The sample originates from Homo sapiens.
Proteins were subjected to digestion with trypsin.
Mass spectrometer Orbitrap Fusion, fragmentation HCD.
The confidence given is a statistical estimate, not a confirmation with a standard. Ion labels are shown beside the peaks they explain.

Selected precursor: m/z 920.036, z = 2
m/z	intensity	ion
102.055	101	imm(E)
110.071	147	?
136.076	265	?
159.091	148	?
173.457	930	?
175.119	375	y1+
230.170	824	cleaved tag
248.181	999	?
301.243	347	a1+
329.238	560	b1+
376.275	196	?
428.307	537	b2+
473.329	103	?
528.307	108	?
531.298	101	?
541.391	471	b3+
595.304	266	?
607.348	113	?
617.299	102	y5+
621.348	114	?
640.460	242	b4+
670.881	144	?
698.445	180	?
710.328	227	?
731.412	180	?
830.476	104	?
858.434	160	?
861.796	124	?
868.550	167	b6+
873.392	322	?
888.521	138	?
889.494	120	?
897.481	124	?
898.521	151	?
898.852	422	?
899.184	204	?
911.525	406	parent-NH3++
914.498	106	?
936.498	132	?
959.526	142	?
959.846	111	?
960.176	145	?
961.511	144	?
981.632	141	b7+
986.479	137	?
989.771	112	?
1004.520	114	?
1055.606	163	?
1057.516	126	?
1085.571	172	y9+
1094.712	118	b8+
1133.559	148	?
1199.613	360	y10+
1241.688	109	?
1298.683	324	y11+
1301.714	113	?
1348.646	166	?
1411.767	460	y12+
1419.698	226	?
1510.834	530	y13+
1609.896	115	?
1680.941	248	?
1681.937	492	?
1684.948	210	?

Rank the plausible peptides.
(+229.16)-VVLVNNILQNAQER
Certainty: very high, 99%
Also possible: none